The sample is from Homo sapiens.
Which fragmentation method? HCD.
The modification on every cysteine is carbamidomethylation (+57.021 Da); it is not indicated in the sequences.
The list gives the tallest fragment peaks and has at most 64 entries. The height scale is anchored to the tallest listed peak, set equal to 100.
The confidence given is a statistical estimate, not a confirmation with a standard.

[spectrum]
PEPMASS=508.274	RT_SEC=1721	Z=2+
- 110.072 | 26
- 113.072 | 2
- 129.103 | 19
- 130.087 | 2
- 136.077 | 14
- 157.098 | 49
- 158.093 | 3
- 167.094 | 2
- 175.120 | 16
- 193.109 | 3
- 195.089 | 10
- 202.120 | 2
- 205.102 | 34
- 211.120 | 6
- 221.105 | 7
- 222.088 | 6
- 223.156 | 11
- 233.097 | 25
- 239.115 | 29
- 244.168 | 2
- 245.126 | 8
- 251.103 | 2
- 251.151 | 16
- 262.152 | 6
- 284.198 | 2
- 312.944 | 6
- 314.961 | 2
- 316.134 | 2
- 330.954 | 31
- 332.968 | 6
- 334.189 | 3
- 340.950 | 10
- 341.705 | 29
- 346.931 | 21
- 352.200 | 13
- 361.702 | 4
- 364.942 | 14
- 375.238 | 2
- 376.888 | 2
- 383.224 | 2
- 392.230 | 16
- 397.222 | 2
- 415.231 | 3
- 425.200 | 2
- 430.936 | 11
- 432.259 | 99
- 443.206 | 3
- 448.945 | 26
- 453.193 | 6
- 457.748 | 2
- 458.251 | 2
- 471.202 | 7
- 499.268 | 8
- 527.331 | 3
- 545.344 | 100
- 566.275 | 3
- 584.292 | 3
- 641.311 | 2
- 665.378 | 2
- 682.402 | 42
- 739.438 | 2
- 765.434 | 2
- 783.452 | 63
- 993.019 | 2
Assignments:
175.12	y_1
262.15	y_2
375.24	y_3
432.26	y_4
545.34	y_5
682.40	y_6
341.71	y_6++
783.45	y_7
392.23	y_7++
457.75	y_8++
233.10	b_2
471.20	b_4
584.29	b_5
641.31	b_6
158.09	y_1-NH3
245.13	y_2-NH3
415.23	y_4-NH3
527.33	y_5-H2O
665.38	y_6-NH3
765.43	y_7-H2O
383.22	y_7-H2O++
316.13	b_3-H2O
453.19	b_4-H2O
566.28	b_5-H2O
205.10	a_2
443.21	a_4
499.27	prec-H2O++
211.12	TH-CO internal
221.11	TH-H2O internal
223.16	HL-CO internal
239.12	TH internal
251.15	HL internal
284.20	LGI internal
334.19	THL-H2O internal
352.20	THL internal
110.07	imm H
458.25	y_8++ isotope
Sequences that fit:
- TMTHLGISR, firm, 99%
Chemical formula: C42H74N14O13S; Calculated monoisotopic mass: 1014.5280 Da; Share of listed intensity explained: 70%; Bond coverage: 8 of 8; From protein: CREB-regulated transcription coactivator 2 (CRTC2, Q53ET0); Protein positions: 313-321; Organism: Homo sapiens; Residues whose order the peaks leave open: none